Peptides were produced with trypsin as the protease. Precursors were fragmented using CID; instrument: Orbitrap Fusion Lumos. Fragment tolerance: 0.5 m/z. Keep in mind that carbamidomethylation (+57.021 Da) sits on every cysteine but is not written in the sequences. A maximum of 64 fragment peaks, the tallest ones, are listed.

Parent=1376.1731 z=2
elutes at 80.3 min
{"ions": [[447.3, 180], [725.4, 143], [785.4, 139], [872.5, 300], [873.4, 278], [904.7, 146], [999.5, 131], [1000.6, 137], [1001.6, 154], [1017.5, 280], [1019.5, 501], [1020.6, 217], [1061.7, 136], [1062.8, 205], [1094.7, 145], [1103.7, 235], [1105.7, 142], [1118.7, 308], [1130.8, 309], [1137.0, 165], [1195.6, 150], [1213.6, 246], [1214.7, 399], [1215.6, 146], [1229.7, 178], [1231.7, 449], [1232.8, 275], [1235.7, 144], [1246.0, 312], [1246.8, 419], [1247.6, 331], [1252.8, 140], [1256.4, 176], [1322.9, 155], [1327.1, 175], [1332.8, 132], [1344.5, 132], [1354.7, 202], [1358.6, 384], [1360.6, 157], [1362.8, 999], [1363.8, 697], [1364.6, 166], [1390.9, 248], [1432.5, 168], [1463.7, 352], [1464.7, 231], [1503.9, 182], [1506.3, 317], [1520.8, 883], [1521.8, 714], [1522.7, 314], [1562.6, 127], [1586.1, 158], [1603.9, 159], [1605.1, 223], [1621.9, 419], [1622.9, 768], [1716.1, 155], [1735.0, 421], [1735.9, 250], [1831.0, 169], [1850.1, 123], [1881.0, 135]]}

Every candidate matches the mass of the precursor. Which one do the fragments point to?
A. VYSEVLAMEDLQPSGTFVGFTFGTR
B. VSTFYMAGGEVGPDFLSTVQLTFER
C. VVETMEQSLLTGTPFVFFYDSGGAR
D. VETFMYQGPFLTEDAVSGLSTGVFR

Choice C, VVETMEQSLLTGTPFVFFYDSGGAR. Matched b and y ions stand at 4 for A, 2 for B, 15 for C and 1 for D.

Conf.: high, 99%
Peak labels: 447.3: y(5)+; 725.4: y(7)+; 872.5: y(8)+; 999.5: b(9)-H2O+; 1000.6: b(9)-NH3+; 1001.6: y(9)-H2O+; 1017.5: b(9)+; 1019.5: y(9)+; 1020.6: y(9)+ isotope; 1118.7: y(10)+; 1130.8: b(10)+; 1213.6: b(11)-H2O+; 1214.7: b(11)-NH3+; 1215.6: b(11)-NH3+ isotope; 1231.7: b(11)+; 1232.8: b(11)+ isotope; 1327.1: y(24)++; 1362.8: y(12)+; 1363.8: y(12)+ isotope; 1463.7: y(13)+; 1464.7: y(13)+ isotope; 1520.8: y(14)+; 1521.8: y(14)+ isotope; 1603.9: y(15)-H2O+; 1621.9: y(15)+; 1735.0: y(16)+; 1735.9: y(16)+ isotope; 1831.0: y(17)-NH3+